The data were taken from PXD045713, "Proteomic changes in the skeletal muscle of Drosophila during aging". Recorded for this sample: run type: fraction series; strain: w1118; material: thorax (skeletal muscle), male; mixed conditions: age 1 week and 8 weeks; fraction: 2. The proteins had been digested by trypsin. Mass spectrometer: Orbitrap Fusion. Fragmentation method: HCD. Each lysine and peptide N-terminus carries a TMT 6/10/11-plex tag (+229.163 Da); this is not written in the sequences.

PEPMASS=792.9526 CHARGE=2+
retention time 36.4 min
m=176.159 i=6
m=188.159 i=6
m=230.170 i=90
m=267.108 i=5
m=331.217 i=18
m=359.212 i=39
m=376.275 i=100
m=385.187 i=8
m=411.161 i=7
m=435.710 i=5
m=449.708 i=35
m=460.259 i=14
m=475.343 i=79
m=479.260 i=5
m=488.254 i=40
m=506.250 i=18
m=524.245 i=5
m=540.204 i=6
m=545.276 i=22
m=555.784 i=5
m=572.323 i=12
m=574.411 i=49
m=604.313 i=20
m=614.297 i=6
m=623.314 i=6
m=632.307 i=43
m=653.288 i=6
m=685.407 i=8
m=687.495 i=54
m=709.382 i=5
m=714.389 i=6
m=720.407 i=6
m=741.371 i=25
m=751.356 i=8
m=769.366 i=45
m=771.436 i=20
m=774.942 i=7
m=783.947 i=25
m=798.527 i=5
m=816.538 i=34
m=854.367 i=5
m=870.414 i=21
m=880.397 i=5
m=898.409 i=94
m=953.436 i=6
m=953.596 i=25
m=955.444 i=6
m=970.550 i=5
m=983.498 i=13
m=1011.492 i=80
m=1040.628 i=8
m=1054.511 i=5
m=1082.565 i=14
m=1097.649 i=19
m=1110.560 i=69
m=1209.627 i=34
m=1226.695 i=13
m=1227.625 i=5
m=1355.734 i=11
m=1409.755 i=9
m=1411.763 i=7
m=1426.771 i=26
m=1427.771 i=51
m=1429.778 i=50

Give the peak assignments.
* 230.170 = cleaved tag
* 267.108 = internal HE
* 331.217 = a1
* 359.212 = b1
* 376.275 = y1
* 385.187 = b5^2
* 411.161 = internal EGSH
* 449.708 = b6^2
* 460.259 = a2
* 475.343 = y2
* 479.260 = internal HELV
* 488.254 = b2
* 506.250 = b7^2
* 545.276 = b3
* 555.784 = b8^2
* 574.411 = y3
* 604.313 = a4
* 614.297 = b4-18
* 632.307 = b4
* 687.495 = y4
* 741.371 = a5
* 751.356 = b5-18
* 769.366 = b5
* 783.947 = precursor-18^2
* 798.527 = y5-18
* 816.538 = y5
* 870.414 = a6
* 880.397 = b6-18
* 898.409 = b6
* 953.596 = y6
* 983.498 = a7
* 1011.492 = b7
* 1040.628 = y7
* 1082.565 = a8
* 1097.649 = y8
* 1110.560 = b8
* 1209.627 = b9
* 1226.695 = y9

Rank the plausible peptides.
EEGSHELVVK
How sure: 99%

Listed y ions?
y1, y2, y3, y4, y5, y6, y7, y8 and y9.

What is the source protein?
Filamin-A (cher, Q9VEN1), residues 1399 to 1408 (other genes whose proteins hold it: 2).

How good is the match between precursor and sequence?
m/z (calc) = 792.9535; error = -1.1 ppm.

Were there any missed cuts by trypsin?
It has none.